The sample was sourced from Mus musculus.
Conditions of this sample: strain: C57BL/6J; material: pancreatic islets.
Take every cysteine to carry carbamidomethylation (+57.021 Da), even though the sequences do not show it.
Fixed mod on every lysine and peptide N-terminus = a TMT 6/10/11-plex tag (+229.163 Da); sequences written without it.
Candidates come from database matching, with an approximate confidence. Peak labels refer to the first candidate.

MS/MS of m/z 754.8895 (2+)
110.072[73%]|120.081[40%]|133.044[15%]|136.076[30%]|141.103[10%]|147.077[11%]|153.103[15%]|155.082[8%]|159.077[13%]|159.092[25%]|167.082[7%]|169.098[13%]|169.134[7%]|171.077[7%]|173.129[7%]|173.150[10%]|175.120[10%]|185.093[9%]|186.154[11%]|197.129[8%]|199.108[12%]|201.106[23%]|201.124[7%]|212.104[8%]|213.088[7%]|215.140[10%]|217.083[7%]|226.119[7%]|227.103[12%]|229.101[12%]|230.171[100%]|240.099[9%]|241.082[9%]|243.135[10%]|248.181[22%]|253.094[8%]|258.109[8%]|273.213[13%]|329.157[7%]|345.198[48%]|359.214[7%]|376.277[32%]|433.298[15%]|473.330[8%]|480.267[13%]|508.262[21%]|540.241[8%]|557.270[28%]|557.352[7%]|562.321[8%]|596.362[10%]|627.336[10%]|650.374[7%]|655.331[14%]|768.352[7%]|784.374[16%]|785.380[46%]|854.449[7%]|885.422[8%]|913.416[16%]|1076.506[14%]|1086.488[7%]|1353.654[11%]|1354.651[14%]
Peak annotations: imm(F) 120.081; imm(Y) 136.076; whole tag 230.171; b1 345.198; y1 376.277; y2 433.298; a2 480.267; b2 508.262; y3 596.362; a3 627.336; b3 655.331; b4 784.374; y5 854.449; a5 885.422; b5 913.416
Best match: DYFEEYGK
P(correct): 70%
Other candidates: DYFEQ[+0.9840]YGK - 20%
The evidence is split between these peptides.